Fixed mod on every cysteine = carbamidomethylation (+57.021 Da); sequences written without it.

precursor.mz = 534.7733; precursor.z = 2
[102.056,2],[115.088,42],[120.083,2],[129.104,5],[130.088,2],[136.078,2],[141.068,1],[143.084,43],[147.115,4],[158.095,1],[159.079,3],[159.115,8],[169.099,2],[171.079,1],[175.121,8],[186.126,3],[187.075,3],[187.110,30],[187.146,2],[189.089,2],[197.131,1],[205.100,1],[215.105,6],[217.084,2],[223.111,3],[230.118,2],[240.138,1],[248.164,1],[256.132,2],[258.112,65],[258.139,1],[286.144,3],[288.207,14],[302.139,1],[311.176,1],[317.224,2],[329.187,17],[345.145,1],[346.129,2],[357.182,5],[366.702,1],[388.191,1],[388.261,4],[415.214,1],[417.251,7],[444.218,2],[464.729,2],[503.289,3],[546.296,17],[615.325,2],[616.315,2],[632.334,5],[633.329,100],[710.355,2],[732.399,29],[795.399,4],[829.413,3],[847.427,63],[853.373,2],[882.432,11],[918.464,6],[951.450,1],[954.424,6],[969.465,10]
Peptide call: VSSYEDAGIK [0.99]
Modifications: none | Error: +17.3 ppm | Intensity explained: 17% | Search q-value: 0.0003 | From protein: EutP/PduV family microcompartment system protein (RAK27_04020, A0AAW9K303) | Protein's organism: Carnobacterium maltaromaticum | Precursor neutral mass: 1067.532 Da | Stretches of unproven order: G8-I9
Labelled peaks:
- imm(E), 102.056
- y1-H2O, 129.104
- y1-NH3, 130.088
- imm(Y), 136.078
- y1, 147.115
- a2, 159.115
- b2-H2O, 169.099
- b2, 187.110
- b3-H2O, 256.132
- y3, 317.224
- y4, 388.261
- y5, 503.289
- y6, 632.334
- y7, 795.399
- y8, 882.432
- y9-H2O, 951.450
- y9, 969.465

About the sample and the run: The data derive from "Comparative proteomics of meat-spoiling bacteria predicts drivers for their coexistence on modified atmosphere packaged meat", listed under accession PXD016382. Enzyme used for proteolysis: trypsin. Which instrument and fragmentation? Q Exactive HF-X and HCD.